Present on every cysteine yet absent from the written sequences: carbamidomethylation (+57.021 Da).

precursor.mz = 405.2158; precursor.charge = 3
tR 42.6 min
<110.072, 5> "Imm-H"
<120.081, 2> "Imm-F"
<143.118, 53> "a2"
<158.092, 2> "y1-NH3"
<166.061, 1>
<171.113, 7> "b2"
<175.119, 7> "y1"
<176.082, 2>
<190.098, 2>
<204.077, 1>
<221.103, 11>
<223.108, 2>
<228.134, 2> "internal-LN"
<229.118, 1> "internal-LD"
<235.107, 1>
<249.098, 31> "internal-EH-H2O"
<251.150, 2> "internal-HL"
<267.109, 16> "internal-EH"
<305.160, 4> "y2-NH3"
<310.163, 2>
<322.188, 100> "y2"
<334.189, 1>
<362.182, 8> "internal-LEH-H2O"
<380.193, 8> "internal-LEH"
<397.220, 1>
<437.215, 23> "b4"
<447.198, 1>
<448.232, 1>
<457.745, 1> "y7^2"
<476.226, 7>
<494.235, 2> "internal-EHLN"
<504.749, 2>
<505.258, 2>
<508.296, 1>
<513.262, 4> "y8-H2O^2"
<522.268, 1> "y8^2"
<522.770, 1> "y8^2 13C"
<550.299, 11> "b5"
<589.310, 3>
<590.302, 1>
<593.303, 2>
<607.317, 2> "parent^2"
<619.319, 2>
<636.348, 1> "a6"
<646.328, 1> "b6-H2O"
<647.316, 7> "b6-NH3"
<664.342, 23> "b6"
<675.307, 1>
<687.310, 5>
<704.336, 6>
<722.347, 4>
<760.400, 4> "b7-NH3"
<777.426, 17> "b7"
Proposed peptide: GLEHLNLDFR
Estimated probability: 99%
Error: +0.4 ppm
Taxon: Homo sapiens
Order taken from the database: G1-L2

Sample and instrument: Species sampled: Homo sapiens. Fragmentation was done with HCD.